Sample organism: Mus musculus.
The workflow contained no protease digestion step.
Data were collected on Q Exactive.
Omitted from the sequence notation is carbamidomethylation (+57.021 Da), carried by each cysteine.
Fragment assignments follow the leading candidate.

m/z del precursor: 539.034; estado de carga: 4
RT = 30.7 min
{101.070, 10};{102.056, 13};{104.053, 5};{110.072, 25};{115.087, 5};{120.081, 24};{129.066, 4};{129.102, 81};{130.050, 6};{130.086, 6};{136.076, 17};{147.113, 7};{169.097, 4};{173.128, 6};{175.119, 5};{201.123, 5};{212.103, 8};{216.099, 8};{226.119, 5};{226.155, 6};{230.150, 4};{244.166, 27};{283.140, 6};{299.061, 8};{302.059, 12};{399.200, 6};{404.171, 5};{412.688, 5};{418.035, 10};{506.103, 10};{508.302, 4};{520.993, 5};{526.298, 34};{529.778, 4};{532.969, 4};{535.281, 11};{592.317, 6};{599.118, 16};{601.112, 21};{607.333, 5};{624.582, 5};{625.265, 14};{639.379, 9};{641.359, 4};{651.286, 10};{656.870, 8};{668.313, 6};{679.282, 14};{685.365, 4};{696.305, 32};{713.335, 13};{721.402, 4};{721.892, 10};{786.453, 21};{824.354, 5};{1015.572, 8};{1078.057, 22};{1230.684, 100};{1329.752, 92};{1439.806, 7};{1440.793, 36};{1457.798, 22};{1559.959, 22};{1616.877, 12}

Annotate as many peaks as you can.
y11 (1230.684), y12 (1329.752), y1-H2O (129.102), y13-NH3 (1440.793), y5 (526.298), b7 (696.305), y2 (244.166), imm H (110.072), imm F (120.081), y13 (1457.798), y7 (786.453), b6 (625.265), b7-NH3 (679.282), imm Q (101.070), y6 (639.379), b2 (216.099), y12-NH3^2+ (656.870), int(PN) (212.103), y1 (147.113), y13-H2O (1439.806), y1-NH3 (130.086), y2-H2O (226.155), int(PNA) (283.140), a7 (668.313), b8 (824.354), y11-NH3^2+ (607.333), b8^2+ (412.688), b8-NH3^2+ (404.171), int(AP) (169.097), int(TK) (230.150), y9^2+ (508.302)

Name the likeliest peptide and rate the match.
SQHTGNAQVSQTKFLPNAPK
Probability correct: 99%

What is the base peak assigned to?
m/z 1230.684: y11, the last 11 residues (SQTKFLPNAPK), charge 1+.

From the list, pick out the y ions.
y1, y2, y5, y6, y7, y9, y11, y12 and y13.

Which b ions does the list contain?
b2, b6, b7 and b8.